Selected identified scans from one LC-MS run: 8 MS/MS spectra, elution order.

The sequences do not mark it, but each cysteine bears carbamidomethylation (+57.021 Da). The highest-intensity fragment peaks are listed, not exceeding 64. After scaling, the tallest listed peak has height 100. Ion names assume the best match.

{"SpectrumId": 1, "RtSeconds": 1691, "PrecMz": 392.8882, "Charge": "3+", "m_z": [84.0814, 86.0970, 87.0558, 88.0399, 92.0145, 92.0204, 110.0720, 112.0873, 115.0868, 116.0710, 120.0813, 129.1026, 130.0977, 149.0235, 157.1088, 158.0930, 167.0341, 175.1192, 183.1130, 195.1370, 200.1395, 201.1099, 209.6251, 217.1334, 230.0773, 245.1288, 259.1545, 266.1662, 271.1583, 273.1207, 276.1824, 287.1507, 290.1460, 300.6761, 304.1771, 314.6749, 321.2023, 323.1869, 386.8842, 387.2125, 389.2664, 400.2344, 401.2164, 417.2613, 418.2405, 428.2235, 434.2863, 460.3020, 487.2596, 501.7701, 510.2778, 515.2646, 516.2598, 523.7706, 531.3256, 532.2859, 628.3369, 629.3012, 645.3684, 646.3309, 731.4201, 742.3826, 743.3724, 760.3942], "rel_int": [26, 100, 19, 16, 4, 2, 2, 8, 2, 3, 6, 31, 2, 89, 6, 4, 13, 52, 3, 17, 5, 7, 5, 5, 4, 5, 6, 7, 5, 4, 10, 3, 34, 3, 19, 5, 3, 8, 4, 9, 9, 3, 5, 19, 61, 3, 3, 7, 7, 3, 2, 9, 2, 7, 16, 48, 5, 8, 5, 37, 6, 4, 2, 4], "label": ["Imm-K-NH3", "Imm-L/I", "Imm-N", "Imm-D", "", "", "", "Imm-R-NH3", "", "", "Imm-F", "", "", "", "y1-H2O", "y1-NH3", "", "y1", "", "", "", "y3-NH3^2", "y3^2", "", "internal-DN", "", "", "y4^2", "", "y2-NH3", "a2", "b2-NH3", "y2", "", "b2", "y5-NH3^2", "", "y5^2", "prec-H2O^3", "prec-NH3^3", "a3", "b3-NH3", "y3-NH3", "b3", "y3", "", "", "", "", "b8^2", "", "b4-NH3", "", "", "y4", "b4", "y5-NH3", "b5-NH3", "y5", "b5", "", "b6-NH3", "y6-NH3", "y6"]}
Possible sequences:
1) RFIDNLKDR - near certain, 99%
Elemental formula: C51H85N17O15 | Calculated mass: 1175.6411 Da | Cleavages seen: 7 of 8 | Order not fixed by the main ion series: R1-F2

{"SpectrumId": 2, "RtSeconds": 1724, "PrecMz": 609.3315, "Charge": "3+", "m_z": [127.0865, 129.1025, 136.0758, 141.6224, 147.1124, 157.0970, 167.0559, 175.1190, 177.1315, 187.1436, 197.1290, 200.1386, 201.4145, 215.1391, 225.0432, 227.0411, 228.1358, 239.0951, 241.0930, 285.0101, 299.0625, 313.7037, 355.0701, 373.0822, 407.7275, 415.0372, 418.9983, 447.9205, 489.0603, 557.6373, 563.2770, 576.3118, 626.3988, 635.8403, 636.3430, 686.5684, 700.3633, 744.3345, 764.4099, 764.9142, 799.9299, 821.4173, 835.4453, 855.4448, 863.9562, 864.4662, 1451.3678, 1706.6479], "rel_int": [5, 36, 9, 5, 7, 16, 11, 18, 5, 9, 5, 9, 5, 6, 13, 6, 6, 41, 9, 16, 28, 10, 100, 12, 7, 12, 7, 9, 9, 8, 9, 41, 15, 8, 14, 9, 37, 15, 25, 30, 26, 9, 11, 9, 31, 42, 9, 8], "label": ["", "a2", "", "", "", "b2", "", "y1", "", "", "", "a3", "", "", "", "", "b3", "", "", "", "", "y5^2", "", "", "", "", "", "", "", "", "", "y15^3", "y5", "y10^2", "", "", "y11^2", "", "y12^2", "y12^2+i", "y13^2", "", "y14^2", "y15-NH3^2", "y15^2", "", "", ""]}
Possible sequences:
1) VGAAKEEREETPIQLR - near certain, 99%
Elemental formula: C77H132N24O27 | Calculated mass: 1824.9694 Da | Cleavages seen: 8 of 15 | Order not fixed by the main ion series: E7-T11, P12-L15

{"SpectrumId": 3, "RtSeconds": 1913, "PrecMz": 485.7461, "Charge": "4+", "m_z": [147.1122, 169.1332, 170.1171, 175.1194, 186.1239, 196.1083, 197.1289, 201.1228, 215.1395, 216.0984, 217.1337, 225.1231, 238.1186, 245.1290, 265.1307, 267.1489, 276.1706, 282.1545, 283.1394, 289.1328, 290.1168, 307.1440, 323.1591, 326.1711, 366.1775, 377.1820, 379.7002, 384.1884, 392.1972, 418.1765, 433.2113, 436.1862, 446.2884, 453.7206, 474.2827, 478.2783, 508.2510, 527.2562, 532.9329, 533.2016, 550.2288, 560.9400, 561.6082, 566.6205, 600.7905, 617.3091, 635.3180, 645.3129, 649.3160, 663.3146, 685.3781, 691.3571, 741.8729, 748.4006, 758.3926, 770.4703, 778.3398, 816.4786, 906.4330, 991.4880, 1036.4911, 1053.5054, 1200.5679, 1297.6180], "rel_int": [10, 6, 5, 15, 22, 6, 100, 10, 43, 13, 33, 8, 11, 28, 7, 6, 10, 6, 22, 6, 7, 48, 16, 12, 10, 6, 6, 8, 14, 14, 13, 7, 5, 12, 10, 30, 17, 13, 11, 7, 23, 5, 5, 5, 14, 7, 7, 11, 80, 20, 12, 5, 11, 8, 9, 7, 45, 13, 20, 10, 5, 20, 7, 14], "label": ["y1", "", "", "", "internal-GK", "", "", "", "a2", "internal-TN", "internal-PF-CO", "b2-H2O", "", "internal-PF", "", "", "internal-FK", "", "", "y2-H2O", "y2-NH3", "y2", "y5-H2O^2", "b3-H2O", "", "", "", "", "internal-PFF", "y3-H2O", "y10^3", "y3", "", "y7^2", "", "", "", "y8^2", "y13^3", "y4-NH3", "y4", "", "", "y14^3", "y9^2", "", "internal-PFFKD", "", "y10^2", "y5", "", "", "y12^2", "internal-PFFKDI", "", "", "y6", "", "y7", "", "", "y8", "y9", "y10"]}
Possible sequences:
1) EITNGKPFFKDINECK - near certain, 99%
Elemental formula: C86H134N22O27S | Calculated mass: 1938.9509 Da | Cleavages seen: 13 of 15 | Order not fixed by the main ion series: E1-I2, G5-K6

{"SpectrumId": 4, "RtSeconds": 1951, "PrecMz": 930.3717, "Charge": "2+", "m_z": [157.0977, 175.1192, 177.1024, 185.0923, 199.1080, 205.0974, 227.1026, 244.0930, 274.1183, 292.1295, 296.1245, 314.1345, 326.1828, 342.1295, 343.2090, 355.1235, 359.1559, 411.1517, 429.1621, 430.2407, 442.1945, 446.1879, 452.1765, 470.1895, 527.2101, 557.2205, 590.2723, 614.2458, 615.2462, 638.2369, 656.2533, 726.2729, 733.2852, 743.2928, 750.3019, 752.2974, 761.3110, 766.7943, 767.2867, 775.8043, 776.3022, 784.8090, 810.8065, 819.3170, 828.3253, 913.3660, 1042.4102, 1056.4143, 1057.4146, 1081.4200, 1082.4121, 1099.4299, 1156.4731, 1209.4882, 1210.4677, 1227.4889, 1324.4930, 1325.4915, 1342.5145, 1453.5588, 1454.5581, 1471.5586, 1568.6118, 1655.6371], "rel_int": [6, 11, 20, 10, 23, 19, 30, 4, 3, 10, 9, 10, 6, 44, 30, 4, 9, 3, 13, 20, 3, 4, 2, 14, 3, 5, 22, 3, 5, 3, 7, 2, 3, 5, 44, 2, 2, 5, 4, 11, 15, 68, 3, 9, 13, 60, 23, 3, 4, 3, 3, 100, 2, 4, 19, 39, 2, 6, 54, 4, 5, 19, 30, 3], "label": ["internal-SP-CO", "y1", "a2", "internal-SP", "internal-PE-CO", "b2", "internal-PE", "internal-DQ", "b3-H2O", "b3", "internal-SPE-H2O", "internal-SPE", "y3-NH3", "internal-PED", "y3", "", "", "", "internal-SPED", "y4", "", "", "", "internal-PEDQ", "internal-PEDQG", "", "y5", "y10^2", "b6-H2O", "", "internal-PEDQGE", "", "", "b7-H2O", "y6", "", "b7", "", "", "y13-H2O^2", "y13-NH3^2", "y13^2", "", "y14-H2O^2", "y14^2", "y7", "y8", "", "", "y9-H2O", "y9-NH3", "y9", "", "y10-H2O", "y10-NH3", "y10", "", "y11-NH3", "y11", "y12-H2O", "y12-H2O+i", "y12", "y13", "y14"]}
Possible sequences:
1) GFSPEDQGEYCCSPAR - near certain, 99%
Elemental formula: C76H110N22O29S2 | Calculated mass: 1858.7250 Da | Cleavages seen: 13 of 15 | Order not fixed by the main ion series: G1-F2, P14-A15

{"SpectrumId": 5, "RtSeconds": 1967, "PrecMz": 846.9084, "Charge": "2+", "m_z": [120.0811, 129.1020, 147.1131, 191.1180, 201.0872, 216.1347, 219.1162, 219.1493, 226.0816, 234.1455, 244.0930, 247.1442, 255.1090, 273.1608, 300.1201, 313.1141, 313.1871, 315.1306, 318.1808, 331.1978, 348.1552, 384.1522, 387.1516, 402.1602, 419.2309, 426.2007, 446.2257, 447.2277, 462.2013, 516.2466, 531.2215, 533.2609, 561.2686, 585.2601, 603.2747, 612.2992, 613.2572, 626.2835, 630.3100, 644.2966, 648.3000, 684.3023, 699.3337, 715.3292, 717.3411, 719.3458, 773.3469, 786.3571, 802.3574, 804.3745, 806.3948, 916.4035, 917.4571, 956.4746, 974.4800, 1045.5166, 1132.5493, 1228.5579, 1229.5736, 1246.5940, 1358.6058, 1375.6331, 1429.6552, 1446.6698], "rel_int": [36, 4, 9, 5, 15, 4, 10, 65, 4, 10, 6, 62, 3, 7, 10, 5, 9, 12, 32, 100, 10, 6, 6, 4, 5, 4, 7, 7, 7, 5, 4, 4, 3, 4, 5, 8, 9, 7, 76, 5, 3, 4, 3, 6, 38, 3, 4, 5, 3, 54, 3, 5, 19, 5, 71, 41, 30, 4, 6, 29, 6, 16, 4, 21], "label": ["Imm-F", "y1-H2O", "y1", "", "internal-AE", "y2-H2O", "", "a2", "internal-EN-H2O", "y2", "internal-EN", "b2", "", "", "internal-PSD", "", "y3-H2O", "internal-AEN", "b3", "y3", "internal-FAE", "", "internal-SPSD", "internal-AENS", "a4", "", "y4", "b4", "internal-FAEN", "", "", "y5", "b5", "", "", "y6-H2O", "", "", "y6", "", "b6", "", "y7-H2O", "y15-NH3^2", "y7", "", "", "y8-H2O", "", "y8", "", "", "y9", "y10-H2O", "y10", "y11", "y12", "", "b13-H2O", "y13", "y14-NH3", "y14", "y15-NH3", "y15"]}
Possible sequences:
1) VFAENSAGLSSPSDPSK - near certain, 99%
Elemental formula: C72H113N19O28 | Calculated mass: 1691.8002 Da | Cleavages seen: 15 of 16 | Order not fixed by the main ion series: V1-F2

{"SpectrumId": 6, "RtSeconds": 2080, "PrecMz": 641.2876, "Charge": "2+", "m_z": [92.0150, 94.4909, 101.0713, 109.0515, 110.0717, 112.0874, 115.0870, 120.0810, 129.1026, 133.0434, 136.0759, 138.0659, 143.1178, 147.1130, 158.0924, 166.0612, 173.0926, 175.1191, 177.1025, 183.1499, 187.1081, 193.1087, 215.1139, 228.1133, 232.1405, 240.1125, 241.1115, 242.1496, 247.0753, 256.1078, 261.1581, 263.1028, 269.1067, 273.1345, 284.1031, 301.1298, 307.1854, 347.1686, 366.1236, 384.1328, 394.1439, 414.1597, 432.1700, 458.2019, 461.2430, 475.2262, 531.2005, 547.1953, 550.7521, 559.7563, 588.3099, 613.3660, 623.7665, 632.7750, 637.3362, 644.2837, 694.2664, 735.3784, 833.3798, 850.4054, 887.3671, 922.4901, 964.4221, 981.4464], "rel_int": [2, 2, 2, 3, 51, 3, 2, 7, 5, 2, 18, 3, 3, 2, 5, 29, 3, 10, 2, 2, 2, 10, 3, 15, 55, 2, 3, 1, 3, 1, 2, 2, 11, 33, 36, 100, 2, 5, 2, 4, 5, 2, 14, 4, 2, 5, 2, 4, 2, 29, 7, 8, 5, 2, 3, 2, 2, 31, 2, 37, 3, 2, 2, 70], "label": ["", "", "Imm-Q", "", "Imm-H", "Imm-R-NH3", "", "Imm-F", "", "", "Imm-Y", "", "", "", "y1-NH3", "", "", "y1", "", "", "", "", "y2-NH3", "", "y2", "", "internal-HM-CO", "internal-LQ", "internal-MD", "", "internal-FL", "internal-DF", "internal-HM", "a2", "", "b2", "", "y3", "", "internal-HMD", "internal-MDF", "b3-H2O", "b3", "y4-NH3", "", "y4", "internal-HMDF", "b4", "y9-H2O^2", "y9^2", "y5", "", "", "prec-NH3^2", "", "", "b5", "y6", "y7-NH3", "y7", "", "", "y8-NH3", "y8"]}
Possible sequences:
1) YHMDFLQDGR - near certain, 99%
Elemental formula: C56H80N16O17S | Calculated mass: 1280.5608 Da | Cleavages seen: 9 of 9 | Order not fixed by the main ion series: none

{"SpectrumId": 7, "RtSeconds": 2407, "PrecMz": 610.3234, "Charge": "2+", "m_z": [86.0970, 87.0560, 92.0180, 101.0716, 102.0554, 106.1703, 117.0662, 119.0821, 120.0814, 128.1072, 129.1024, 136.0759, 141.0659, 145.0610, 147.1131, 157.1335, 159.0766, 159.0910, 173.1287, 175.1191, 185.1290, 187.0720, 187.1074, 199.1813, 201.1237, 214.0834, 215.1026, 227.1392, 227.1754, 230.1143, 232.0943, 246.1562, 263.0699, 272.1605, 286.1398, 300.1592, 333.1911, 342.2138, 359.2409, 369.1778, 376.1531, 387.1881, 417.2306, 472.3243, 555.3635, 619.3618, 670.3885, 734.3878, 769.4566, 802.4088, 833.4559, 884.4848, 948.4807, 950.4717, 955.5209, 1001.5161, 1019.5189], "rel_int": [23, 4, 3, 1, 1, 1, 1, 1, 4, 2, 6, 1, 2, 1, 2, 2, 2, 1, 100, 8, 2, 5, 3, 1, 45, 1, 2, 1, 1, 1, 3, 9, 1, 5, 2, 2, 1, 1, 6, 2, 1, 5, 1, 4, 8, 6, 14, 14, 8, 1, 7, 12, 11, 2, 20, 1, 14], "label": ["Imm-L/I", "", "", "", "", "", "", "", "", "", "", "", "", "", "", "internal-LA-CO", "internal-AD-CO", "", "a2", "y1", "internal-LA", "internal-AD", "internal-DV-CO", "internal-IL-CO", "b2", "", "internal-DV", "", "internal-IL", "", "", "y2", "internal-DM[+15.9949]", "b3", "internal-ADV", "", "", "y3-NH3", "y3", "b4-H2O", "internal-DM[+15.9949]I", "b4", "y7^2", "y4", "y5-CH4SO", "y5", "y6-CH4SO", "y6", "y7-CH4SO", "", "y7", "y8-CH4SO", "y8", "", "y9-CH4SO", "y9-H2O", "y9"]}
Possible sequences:
1) SLADVDM[+15.9949]ILAR - near certain, 99%
Elemental formula: C51H90N14O18S | Calculated mass: 1218.6278 Da | Cleavages seen: 9 of 10 | Order not fixed by the main ion series: S1-L2

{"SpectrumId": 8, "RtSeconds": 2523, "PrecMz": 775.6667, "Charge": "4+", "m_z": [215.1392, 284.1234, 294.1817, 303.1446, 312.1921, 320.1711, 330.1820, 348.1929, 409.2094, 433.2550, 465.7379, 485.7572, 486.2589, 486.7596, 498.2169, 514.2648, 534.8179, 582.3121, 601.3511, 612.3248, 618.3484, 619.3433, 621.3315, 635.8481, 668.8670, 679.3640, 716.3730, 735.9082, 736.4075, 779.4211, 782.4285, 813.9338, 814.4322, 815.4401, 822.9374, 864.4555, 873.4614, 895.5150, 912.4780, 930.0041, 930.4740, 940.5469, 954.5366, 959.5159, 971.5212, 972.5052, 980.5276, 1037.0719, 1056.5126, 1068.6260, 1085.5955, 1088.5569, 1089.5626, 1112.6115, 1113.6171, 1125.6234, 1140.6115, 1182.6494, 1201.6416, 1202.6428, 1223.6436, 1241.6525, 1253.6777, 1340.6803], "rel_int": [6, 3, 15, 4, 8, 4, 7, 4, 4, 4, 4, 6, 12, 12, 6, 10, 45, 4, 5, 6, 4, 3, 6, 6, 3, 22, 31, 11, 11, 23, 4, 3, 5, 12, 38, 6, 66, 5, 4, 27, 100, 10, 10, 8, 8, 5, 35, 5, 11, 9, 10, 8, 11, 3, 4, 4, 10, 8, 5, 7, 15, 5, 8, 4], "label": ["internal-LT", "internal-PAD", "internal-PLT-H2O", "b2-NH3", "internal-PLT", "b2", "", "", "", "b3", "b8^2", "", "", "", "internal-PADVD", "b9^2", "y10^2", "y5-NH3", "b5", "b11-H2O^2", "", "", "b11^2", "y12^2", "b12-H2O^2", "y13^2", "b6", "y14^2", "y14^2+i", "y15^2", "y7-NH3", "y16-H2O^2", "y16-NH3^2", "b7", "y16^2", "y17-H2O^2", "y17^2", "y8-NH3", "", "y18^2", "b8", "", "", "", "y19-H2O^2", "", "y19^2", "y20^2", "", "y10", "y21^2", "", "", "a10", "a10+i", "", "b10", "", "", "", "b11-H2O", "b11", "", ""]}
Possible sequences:
1) YRIPADVDPLTITSSLSSDGVLTVNGPRR - near certain, 99%
Elemental formula: C134H223N39O45 | Calculated mass: 3098.6360 Da | Cleavages seen: 16 of 28 | Order not fixed by the main ion series: Y1-R2, P4-A5, S18-D19, G20-R29

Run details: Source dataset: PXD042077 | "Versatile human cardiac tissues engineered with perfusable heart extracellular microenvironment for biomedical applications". This one is from Sus scrofa domesticus. Decellularized porcine heart extracellular matrix (HEM) hydrogel, used as a scaffold for engineered human cardiac tissues, was profiled by bottom-up proteomics. The design tests reproducibility across production batches from one donor (A#1–A#3) and across different donor hearts (A, B, C). Experimental condition: material: decellularized heart extracellular matrix hydrogel. Cleavage enzyme: trypsin. MS/MS on Q Exactive HF, fragmentation by HCD.